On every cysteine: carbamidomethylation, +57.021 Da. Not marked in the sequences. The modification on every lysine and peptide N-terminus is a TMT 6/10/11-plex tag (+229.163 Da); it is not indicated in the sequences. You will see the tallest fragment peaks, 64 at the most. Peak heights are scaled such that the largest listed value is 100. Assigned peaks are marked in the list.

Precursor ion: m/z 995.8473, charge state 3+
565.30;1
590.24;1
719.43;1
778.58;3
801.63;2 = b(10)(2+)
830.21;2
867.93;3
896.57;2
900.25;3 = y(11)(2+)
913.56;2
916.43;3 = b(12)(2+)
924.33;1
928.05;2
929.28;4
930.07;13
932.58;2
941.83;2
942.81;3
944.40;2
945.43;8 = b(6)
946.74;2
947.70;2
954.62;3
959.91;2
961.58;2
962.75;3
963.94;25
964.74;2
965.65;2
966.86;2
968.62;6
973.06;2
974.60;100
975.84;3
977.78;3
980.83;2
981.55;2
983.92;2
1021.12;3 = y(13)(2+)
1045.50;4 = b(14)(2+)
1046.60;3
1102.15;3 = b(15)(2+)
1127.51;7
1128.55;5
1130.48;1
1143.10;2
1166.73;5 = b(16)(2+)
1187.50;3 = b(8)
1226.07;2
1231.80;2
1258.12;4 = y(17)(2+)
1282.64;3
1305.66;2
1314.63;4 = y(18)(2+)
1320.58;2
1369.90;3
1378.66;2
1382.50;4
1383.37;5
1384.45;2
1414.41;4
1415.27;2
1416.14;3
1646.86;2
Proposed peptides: {"QITEEDLEGKTEEEIEMM(+15.99)K": 0.50, "QITEEDLEGKTEEEIEM(+15.99)MK": 0.40}
Positional isomers that this scan does not fully resolve.
Species: Homo sapiens; Measured neutral mass: 2984.520 Da

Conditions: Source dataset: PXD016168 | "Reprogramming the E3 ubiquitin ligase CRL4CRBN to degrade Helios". The sample was prepared from Homo sapiens. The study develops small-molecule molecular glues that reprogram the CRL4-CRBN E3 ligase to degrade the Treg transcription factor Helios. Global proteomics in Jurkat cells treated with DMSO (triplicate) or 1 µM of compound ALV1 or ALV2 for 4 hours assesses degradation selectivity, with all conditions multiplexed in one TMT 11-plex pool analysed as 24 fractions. Recorded for this sample: run type: fraction series; strain: Jurkat; material: cells; health: T-cell acute lymphoblastic leukemia cell line; time: 4 hours; tmt channels: vehicle (DMSO) x3, ALV1 1 µM, ALV2 1 µM; fraction: 6. The sample was digested using trypsin. Peptides were fragmented with CID and the spectra were recorded on Orbitrap Fusion Lumos. Fragments were measured at unit resolution, so match them within 0.5 m/z.